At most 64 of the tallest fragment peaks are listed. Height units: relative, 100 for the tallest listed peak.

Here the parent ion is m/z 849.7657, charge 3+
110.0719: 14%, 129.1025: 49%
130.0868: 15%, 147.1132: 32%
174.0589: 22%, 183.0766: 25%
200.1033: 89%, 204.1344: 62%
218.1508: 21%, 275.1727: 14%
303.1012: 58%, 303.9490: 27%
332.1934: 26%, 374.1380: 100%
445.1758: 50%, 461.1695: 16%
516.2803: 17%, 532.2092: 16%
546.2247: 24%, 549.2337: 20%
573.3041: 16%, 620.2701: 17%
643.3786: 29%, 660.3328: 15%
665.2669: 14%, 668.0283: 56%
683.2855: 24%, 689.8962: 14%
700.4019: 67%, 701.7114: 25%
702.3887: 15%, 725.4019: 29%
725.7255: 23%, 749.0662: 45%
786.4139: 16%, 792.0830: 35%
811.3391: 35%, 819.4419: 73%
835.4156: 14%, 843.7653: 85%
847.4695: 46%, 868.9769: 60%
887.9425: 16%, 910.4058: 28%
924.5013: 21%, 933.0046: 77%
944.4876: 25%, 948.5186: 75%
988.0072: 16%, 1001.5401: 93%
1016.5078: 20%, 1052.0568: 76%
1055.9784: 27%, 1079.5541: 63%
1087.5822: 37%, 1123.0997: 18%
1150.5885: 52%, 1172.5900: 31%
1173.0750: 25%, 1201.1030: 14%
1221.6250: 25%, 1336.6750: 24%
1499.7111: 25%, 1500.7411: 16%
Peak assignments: [(147.1132, "y1"), (204.1344, "y2"), (275.1727, "y3"), (332.1934, "y4"), (516.2803, "y6"), (573.3041, "y7"), (660.3328, "y8"), (689.8962, "y15++"), (725.4019, "y16++"), (819.4419, "y18++"), (868.9769, "y19++"), (933.0046, "y20++"), (1001.5401, "y21++"), (1052.0568, "y22++"), (1087.5822, "y23++"), (1123.0997, "y24++"), (749.0662, "y24+++"), (792.0830, "y25+++"), (174.0589, "b1"), (303.1012, "b2"), (374.1380, "b3"), (445.1758, "b4"), (546.2247, "b5"), (683.2855, "b6"), (811.3391, "b7"), (910.4058, "b8"), (887.9425, "b17++"), (944.4876, "b18++"), (988.0072, "b19++"), (1016.5078, "b20++"), (1172.5900, "b24++"), (1201.1030, "b25++"), (129.1025, "y1-H2O"), (130.0868, "y1-NH3"), (924.5013, "y20-NH3++"), (665.2669, "b6-H2O"), (843.7653, "prec-H2O+++"), (110.0719, "H immonium")]
Peptide call: [Acetyl]-MEAATHQVGMAGPRPVVLSGPSGAGK, almost certain
PTMs: acetylation on the N-terminus
Calculated monoisotopic mass: 2546.2734 Da
Error: +0.7 ppm
Intensity explained: 62%
Protein: Guanylate kinase (Guk1, E9Q7K1)
Location: 1-26
Species: Mus musculus
Residues the ladder does not order: G9-M10, G12-V17, P21-S22
Probably mixed in: AQYDAAMTFGPSQIAK/2 at m/z 849.91, with b2 200.1033, y2 218.1508, b5 549.2337, b6 620.2701, y6 643.3786, y7 700.4019, y8 847.4695, y9 948.5186, y10 1079.5541, y11 1150.5885, y12 1221.6250

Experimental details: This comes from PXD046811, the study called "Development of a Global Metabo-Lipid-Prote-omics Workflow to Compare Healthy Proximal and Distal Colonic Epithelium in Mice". The analysed material came from Mus musculus. The sample: genotype: wild type; health: healthy. Proteolysis was carried out with trypsin. The spectra come from Q Exactive HF-X, and fragmentation was by HCD.